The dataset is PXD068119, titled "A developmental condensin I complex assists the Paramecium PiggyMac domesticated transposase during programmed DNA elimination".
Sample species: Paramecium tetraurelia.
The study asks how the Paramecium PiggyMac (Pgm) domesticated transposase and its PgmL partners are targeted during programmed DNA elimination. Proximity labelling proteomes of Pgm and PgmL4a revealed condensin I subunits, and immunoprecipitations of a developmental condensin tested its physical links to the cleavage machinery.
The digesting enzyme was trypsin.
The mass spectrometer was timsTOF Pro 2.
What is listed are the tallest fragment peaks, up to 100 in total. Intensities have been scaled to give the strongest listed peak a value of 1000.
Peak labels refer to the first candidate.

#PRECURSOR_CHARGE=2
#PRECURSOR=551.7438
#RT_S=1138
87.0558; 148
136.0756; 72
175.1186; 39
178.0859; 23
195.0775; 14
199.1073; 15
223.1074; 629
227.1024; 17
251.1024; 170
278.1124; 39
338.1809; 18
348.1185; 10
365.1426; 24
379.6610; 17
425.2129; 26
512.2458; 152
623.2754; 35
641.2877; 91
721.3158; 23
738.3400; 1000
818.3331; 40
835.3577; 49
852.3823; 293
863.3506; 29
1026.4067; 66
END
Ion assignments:
87.0558 imm(N)
136.0756 imm(Y)
175.1186 y1
199.1073 internal PE-CO
223.1074 a2
227.1024 internal PE
251.1024 b2
278.1124 internal YN
338.1809 y2
348.1185 b3-NH3
365.1426 b3
425.2129 y3
512.2458 y4
623.2754 y5-H2O
641.2877 y5
721.3158 y6-NH3
738.3400 y6
835.3577 y7-NH3
852.3823 y7
Ranked matches:
  SYNPESSYR (prob. 99%)
Modifications: none | Molecular formula: C47H67N13O18 | Monoisotopic mass: 1101.4727 Da | Precursor mass error: +0.3 ppm | Share of listed intensity explained: 94% | Bonds covered: 7 of 8 | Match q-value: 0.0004 | Measured neutral mass: 1101.473 Da | Order taken from the database: S1-Y2